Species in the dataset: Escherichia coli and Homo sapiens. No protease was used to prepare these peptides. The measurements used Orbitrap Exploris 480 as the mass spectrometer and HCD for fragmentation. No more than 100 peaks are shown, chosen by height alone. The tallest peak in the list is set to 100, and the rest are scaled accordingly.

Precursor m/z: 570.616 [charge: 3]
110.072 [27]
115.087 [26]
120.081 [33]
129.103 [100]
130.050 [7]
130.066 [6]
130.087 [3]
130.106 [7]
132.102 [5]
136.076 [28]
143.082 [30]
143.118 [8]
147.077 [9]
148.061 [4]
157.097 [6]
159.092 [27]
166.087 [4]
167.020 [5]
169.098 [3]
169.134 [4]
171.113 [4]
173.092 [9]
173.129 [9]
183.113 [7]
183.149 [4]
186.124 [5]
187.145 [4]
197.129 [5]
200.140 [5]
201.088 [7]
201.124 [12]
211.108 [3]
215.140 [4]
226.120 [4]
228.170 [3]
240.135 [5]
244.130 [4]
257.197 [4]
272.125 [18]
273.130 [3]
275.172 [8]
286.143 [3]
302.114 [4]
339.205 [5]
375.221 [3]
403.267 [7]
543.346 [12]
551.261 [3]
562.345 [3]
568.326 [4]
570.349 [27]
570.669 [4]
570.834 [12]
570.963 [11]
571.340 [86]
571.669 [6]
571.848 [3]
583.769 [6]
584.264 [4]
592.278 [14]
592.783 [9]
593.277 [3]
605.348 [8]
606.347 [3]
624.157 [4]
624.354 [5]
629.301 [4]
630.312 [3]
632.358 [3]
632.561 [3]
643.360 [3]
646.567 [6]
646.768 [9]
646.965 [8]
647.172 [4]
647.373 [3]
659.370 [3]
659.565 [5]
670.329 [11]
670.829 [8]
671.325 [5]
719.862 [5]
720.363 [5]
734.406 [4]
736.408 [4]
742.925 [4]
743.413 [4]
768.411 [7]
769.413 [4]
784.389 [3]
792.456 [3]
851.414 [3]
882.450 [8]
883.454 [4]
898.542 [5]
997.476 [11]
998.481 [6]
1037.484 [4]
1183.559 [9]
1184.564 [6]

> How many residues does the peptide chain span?
It contains 15 residues.

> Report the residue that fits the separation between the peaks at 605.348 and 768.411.
For a gap of 163.063, the match is tyrosine (Y), with residue mass 163.063.

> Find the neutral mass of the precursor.
Multiplying (m/z − 1.00728) by 3 gives a neutral mass of 1708.826 Da.

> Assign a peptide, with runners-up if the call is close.
1. AAEVGVWDNYCVKKQ [99%]

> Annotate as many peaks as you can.
  115.087 a2
  130.050 y1-NH3
  136.076 imm. Y
  143.082 b2
  147.077 y1
  159.092 imm. W
  244.130 a3
  272.125 b3
  273.130 b3 isotope
  275.172 y2
  286.143 int EVG
  403.267 y3
  583.769 y9-NH3^2+
  592.278 y9^2+
  592.783 y9^2+ isotope
  605.348 y5
  606.347 y5 isotope
  670.329 y11^2+
  670.829 y11^2+ isotope
  671.325 y11^2+ 2nd isotope
  719.862 y12^2+
  720.363 y12^2+ isotope
  768.411 y6
  769.413 y6 isotope
  784.389 y13^2+
  882.450 y7
  883.454 y7 isotope
  997.476 y8
  998.481 y8 isotope
  1183.559 y9
  1184.564 y9 isotope

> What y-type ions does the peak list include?
y1, y2, y3, y5, y6, y7, y8, y9, y11, y12 and y13.

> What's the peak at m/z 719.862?
The peak at m/z 719.862 is y12^2+: the last 12 residues (VGVWDNYCVKKQ), charge 2+.

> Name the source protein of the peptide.
T-complex protein 1 subunit zeta (CCT6A, P40227, Homo sapiens), residues 489 to 503.

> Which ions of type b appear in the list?
b2 and b3.